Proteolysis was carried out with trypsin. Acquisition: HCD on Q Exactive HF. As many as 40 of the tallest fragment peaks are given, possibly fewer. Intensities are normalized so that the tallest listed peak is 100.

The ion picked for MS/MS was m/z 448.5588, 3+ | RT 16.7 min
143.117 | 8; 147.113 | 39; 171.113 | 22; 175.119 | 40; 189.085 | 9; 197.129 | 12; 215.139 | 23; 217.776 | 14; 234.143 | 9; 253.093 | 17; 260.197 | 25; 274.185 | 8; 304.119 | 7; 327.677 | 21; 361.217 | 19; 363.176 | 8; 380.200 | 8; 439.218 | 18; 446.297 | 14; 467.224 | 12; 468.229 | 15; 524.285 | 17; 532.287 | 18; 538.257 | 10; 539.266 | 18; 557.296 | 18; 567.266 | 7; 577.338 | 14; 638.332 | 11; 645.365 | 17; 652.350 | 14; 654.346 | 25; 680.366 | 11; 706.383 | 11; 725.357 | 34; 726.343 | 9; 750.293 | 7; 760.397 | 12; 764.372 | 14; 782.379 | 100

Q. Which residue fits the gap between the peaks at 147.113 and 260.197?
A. The separation is 113.084, consistent with leucine or isoleucine (L/I) at residue mass 113.084.

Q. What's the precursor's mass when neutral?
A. Multiplying (m/z − 1.00728) by 3 gives a neutral mass of 1342.655 Da.

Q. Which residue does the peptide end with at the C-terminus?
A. That is lysine (K).

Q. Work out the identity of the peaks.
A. 147.113 [y1+], 260.197 [y2+], 446.297 [y4+], 577.338 [y5+], 706.383 [y6+], 380.200 [b3+], 215.139 [y4-NH3++], 363.176 [b3-NH3+]

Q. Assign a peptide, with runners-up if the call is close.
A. KNHEEEMSVLK [99%]
Probable second peptide in the scan: IGSNYSVR (2+), giving 171.113 [b2+], 175.119 [y1+], 274.185 [y2+], 361.217 [y3+], 524.285 [y4+], 725.357 [y6+], 782.379 [y7+]